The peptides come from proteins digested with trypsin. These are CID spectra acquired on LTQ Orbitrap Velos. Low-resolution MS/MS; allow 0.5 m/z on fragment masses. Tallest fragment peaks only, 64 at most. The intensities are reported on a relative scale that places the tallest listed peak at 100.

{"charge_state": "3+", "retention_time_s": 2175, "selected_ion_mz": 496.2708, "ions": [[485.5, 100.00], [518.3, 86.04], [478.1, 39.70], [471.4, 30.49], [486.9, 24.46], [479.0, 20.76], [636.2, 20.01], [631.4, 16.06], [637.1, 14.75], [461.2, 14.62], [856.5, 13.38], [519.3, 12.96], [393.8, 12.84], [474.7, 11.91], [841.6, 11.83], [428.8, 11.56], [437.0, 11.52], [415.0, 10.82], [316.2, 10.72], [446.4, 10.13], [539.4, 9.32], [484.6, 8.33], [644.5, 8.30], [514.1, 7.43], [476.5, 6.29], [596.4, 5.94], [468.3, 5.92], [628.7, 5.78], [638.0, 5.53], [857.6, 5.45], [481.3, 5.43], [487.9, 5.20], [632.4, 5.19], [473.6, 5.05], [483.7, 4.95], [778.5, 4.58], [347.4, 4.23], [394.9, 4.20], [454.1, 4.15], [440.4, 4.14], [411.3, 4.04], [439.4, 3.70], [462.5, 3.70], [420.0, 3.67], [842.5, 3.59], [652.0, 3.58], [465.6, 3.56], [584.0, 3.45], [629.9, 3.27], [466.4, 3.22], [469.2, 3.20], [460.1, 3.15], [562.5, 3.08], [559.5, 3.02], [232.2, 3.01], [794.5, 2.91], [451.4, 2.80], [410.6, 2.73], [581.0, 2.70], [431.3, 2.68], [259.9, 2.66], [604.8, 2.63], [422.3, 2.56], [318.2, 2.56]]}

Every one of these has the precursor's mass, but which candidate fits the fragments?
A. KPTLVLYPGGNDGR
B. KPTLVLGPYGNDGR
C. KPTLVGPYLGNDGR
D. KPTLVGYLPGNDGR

C, peptide KPTLVGPYLGNDGR. Matched b and y ions per candidate: 14 for A, 15 for B, 19 for C and 16 for D.

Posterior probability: 99%
Matched peaks: y2 = 232.2, y6++ = 316.2, b4-H2O = 422.3, b8++ = 428.8, b4 = 440.4, y8++ = 446.4, y4 = 461.2, y9++ = 474.7, b9++ = 485.5, y5 = 518.3, y5 M+1 = 519.3, b5 = 539.4, y11++ = 581.0, b6 = 596.4, y6 = 631.4, y6 M+1 = 632.4, y7 = 794.5, b8 = 856.5, b8 M+1 = 857.6